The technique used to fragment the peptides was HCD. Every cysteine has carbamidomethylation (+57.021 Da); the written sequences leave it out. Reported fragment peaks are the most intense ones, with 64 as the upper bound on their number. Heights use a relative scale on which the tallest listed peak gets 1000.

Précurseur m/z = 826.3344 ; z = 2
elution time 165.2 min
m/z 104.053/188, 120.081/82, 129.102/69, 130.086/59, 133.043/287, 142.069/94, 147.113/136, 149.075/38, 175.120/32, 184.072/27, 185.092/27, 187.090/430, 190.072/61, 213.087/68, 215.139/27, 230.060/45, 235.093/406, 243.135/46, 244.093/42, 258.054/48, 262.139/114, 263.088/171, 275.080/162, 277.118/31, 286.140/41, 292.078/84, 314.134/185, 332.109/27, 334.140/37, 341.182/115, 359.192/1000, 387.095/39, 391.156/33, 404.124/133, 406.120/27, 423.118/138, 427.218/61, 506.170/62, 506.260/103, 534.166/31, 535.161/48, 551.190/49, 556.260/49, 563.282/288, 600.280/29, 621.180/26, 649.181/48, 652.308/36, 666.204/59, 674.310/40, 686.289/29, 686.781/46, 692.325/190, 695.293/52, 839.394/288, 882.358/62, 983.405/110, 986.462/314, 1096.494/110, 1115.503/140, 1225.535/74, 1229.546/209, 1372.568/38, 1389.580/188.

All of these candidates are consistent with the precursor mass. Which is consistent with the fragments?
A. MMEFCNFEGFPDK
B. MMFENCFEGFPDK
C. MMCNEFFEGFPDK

C (MMCNEFFEGFPDK). For the b and y ions, the match counts are 10 for A, 10 for B and 15 for C.

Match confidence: 99%
Identified fragments: {"y1": 147.113, "y2": 262.139, "y3": 359.192, "y4": 506.260, "y5": 563.282, "y6": 692.325, "y7": 839.394, "y8": 986.462, "y9": 1115.503, "y10": 1229.546, "y11": 1389.580, "y11 2+": 695.293, "b2": 263.088, "b3": 423.118, "b5": 666.204, "y1-H2O": 129.102, "y1-NH3": 130.086, "y3-H2O": 341.182, "y6-H2O": 674.310, "y11-H2O 2+": 686.289, "y11-NH3 2+": 686.781, "b5-NH3": 649.181, "a2": 235.093, "int(PD-CO)": 185.092, "int(PD)": 213.087, "int(NE)": 244.093, "int(CN)": 275.080, "int(EF)": 277.118, "int(MC)": 292.078, "int(FEG)": 334.140, "int(CNE)": 404.124, "int(MCN)": 406.120, "int(MCNE)": 535.161, "int(CNEF)": 551.190, "imm M": 104.053, "imm F": 120.081, "imm C(cam)": 133.043}